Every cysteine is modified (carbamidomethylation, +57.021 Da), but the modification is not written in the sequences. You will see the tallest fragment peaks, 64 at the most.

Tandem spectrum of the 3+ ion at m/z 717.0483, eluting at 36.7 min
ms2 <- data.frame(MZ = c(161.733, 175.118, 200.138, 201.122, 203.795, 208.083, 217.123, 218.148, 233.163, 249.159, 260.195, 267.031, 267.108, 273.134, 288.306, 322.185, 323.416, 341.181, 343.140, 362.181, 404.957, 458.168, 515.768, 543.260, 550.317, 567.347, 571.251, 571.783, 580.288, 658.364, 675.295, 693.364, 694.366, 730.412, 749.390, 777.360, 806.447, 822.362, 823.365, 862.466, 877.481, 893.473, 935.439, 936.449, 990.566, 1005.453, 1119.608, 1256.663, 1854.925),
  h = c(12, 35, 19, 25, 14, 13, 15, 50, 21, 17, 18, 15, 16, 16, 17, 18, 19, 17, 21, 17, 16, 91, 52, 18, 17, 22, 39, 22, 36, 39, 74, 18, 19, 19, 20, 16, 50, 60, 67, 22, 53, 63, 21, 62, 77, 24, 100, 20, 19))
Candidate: (+26)-KLDLAYYHELALNEFRK (fair, 80%)
Neutral mass: 2148.123 Da
Annotated peaks:
693.36  y5
806.45  y6
877.48  y7
990.57  y8
1119.61  y9
1256.66  y10
567.35  b5
730.41  b6
893.47  b7
515.77  b8++
580.29  b9++
550.32  b5-NH3

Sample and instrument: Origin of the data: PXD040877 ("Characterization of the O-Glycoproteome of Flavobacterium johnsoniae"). The sample was taken from Flavobacterium johnsoniae UW101. The digesting enzyme was trypsin. The mass spectrometer used for acquisition was Orbitrap Fusion Lumos.